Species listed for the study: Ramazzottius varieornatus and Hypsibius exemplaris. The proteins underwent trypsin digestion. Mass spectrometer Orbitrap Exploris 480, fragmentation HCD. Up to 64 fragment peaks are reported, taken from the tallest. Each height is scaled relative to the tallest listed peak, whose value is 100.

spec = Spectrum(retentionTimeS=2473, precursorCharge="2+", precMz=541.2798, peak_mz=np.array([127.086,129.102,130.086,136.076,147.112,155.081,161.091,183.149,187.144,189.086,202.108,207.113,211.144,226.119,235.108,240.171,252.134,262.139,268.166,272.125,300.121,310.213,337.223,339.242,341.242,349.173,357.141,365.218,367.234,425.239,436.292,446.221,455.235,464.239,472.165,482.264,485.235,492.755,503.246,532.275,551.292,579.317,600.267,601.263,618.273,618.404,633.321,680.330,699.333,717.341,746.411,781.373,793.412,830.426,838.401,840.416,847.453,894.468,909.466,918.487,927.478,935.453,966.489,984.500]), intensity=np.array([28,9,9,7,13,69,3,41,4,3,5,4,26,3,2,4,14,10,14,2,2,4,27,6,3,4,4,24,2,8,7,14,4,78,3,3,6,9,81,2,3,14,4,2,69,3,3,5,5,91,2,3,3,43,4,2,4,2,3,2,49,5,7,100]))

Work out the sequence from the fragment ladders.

The 2+ precursor at m/z 541.2798 corresponds to a neutral mass of 1080.545 Da.

The y ladder begins at 19.018 (water plus a proton) and is read from the C-terminus:
y1 147.112: +128.094 = K
y2 262.139: +115.027 = D
y3 349.173: +87.034 = S
y4 446.221: +97.048 = P
y5 503.246: +57.025 = G
y6 618.273: +115.027 = D
y7 717.341: +99.068 = V
y8 830.426: +113.085 = L/I
y9 927.478: +97.052 = P
y10 984.500: +57.022 = G
Step from the last y ion to MH+: 97.05 = P

b-ion series, N-terminus onward, starting at 1.007 (a proton):
b2 155.081: +154.074 = a gap consistent with G + P
b3 252.134: +97.053 = P
b4 365.218: +113.084 = L/I
b6 579.317: +214.099 = a gap consistent with D + V
b? 935.453: +356.136 = residues left unassigned
Last b ion to whole peptide (MH+, less water): 128.09 = K

The spectrum is assigned to PGPLVDGPSDK, calculated mass 1080.545 Da. The mass differences alone cannot distinguish L from I.

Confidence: 0.99
Peak labels:
m/z 127.09: a2
m/z 129.10: y1-H2O
m/z 130.09: y1-NH3
m/z 147.11: y1
m/z 155.08: b2
m/z 183.15: int(PL-CO)
m/z 211.14: int(PL)
m/z 252.13: b3
m/z 262.14: y2
m/z 268.17: int(GPL)
m/z 272.13: int(VDG)
m/z 300.12: int(PSD)
m/z 310.21: int(PLV)
m/z 337.22: a4
m/z 349.17: y3
m/z 357.14: int(DGPS)
m/z 365.22: b4
m/z 367.23: int(GPLV)
m/z 425.24: int(PLVD)
m/z 446.22: y4
m/z 455.24: y9-H2O^2+
m/z 464.24: y9^2+
m/z 482.26: int(PLVDG)
m/z 485.24: y5-H2O
m/z 492.76: y10^2+
m/z 503.25: y5
m/z 532.28: precursor-H2O^2+
m/z 579.32: b6
m/z 600.27: y6-H2O
m/z 618.27: y6
m/z 699.33: y7-H2O
m/z 717.34: y7
m/z 830.43: y8
m/z 909.47: y9-H2O
m/z 927.48: y9
m/z 935.45: b10
m/z 966.49: y10-H2O
m/z 984.50: y10